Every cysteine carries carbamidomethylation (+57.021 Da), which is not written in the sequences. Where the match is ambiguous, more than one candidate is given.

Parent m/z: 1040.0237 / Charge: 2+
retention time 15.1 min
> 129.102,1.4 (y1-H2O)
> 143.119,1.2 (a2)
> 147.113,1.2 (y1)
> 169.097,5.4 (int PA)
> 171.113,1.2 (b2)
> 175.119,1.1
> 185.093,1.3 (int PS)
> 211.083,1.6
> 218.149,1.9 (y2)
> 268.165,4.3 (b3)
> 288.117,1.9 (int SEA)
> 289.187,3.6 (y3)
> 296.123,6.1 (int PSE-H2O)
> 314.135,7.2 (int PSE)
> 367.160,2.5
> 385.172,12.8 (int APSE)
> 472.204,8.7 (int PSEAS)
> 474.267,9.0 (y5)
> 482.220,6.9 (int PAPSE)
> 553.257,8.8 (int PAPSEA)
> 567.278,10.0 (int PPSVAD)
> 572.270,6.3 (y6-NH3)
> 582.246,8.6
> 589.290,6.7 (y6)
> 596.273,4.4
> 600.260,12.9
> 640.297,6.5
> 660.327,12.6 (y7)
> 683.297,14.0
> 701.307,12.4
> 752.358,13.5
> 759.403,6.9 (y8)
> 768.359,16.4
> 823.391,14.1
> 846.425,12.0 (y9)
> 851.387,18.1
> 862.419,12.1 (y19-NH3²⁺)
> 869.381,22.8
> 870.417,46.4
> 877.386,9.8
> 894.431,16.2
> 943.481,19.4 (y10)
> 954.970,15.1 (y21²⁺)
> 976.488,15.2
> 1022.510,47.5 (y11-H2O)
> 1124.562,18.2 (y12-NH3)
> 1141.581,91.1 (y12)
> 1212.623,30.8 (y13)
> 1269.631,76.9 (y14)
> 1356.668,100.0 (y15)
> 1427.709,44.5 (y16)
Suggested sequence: AVPAPSEASGATPPSVADNAAAK, very strong
Formula: C88H143N25O33
Calculated mass: 2078.0280 Da
Precursor mass error: +2.3 ppm
From protein: Uncharacterized protein (PPAR00522_LOCUS19898, A0A7S0YQZ0)
Residues the ladder does not order: A1-V2, A4-E7, T12-P13, N19-A20

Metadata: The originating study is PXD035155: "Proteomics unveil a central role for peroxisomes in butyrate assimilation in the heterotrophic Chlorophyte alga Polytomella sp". Taxon: Polytomella sp. SAG 198.80. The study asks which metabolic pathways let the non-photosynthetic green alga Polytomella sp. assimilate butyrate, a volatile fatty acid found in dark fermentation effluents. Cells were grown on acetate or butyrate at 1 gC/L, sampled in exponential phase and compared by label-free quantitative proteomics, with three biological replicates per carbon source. Total cell proteins stacked in 12% SDS-PAGE, in-gel trypsin digestion; nanoLC-MS/MS on Ultimate 3000 RSLCnano with C18 column (80 min gradient) and Q Exactive HF; label-free MS1 quantification. Experimental condition: strain: SAG 198.80; material: cells; medium: HAP medium with acetate (1 gC/L); time: exponential growth phase. Proteolysis was carried out with trypsin. The measurements were made on Q Exactive HF.